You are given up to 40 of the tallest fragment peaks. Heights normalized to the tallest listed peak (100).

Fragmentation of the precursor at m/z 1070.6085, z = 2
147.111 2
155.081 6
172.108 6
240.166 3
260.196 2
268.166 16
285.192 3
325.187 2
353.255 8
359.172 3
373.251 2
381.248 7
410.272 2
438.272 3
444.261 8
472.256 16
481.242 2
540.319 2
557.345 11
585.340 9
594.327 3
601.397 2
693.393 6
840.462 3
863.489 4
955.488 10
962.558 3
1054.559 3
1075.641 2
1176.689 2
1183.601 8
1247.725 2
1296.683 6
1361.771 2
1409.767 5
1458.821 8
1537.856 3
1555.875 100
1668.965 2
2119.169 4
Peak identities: {"y1+ +K": 147.111, "y2+ +L": 260.196, "y5+ +VEL": 601.397, "y7+ +FD": 863.489, "y8+ +V": 962.558, "y9+ +L": 1075.641, "y10+ +T": 1176.689, "y11+ +A": 1247.725, "y12+ +N": 1361.771, "y13+ +P": 1458.821, "y14+ +P": 1555.875, "y15+ +I": 1668.965, "b4+": 359.172, "b5+ +L": 472.256, "b6+ +I": 585.340, "y14-H2O+": 1537.856, "a5+": 444.261, "a6+": 557.345, "PG internal": 155.081, "PGL internal": 268.166, "PGLI internal": 381.248, "PPNAT internal": 481.242, "PPNATL internal": 594.327}
First choice: GFPGLIPPNATLVFDVELLK [confident]
Mods: none; Formula: C103H162N22O27; Theoretical neutral mass: 2139.1980 Da; Explained intensity: 74%; Order not shown by the fragments: G1-G4, F14-D15, V16-L18

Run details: The enzyme used for digestion was trypsin.